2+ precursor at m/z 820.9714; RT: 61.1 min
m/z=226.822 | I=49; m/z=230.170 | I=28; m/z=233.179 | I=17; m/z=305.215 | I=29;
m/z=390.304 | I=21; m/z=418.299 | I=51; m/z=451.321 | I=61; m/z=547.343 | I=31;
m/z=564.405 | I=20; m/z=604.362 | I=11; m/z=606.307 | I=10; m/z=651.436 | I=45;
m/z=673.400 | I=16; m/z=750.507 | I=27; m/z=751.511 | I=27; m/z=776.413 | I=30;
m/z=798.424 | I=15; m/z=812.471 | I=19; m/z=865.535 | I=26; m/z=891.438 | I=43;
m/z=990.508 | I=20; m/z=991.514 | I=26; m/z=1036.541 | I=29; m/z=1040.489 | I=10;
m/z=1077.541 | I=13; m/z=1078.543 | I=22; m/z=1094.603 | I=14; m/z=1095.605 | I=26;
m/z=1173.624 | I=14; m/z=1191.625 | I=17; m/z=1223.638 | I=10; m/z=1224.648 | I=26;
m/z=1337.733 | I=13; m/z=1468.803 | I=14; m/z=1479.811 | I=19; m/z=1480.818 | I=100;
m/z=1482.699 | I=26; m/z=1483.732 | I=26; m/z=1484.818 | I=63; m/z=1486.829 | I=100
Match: (tmtpro)-LEGGN(deam)DVSLK(tmtpro) (prob. 98%)
Mods: a TMTpro tag on the N-terminus, deamidation on N5 and a TMTpro tag on K10
Calculated mass: 1639.9278 Da
Intensity explained: 39%
Measured neutral mass: 1639.928 Da
Peak annotations: {"305.215": "tag ion", "390.304": "a1", "418.299": "b1", "451.321": "y1", "547.343": "b2", "564.405": "y2", "604.362": "b3", "651.436": "y3", "750.507": "y4", "776.413": "b5", "865.535": "y5", "891.438": "b6", "990.508": "b7", "1077.541": "b8", "1094.603": "y8", "1223.638": "y9"}

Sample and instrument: The peptides result from digestion with trypsin. Spectra from Orbitrap Fusion Lumos.